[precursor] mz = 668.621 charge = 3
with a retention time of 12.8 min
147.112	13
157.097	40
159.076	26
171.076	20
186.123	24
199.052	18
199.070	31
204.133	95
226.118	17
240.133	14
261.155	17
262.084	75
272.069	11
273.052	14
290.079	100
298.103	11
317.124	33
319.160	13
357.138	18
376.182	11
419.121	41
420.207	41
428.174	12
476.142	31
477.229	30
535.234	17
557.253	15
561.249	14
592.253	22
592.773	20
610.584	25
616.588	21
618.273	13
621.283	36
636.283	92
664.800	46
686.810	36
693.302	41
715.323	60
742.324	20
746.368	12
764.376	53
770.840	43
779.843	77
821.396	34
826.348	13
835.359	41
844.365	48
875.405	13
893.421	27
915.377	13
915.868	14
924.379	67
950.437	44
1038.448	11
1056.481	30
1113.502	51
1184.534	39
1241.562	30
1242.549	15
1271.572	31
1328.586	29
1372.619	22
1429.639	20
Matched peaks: {"147.11": "y1 +K", "204.13": "y2 +G", "319.16": "y3 +D", "420.21": "y4 +T", "535.23": "y5 +D", "636.28": "y6 +T", "764.38": "y7 +K", "950.44": "y8 +E[Carbamidomethyl]", "1113.50": "y9 +Y", "557.25": "y9^2", "1184.53": "y10 +A", "592.77": "y10^2", "1241.56": "y11 +G", "621.28": "y11^2", "1328.59": "y12 +S", "664.80": "y12^2", "1429.64": "y13 +T", "715.32": "y13^2", "779.84": "y14^2 +E", "844.37": "y15^2 +E", "924.38": "y16^2 +C[Carbamidomethyl]", "616.59": "y16^3", "157.10": "b2 +GV", "317.12": "b3 +C[Carbamidomethyl]", "186.12": "y2-H2O", "618.27": "y6-H2O", "746.37": "y7-H2O", "770.84": "y14-H2O^2", "835.36": "y15-H2O^2", "915.38": "y16-H2O^2", "915.87": "y16-NH3^2", "262.08": "internal-C[Carbamidomethyl]E-CO", "272.07": "internal-C[Carbamidomethyl]E-H2O", "290.08": "internal-C[Carbamidomethyl]E", "419.12": "internal-C[Carbamidomethyl]EE"}
Proposed sequence: GVC[Carbamidomethyl]EETSGAYE[Carbamidomethyl]KTDTDGK (confidence 0.40); else GVC[Carbamidomethyl]EETSGAYEKTD[Carbamidomethyl]TDGK (confidence 0.15); else GVC[Carbamidomethyl]EETSGAYEKTDTD[Carbamidomethyl]GK (confidence 0.10)
The doubt is over which residue is modified.
Observed mass: 2002.841 Da

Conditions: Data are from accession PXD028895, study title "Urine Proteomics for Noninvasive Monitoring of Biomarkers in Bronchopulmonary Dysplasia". Biological source: Homo sapiens. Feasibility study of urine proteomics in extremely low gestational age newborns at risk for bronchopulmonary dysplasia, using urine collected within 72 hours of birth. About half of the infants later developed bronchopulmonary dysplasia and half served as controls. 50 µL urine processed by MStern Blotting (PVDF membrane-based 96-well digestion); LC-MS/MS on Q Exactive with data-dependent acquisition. The sample was digested using trypsin. The instrument in this experiment was Q Exactive; ions were fragmented by HCD.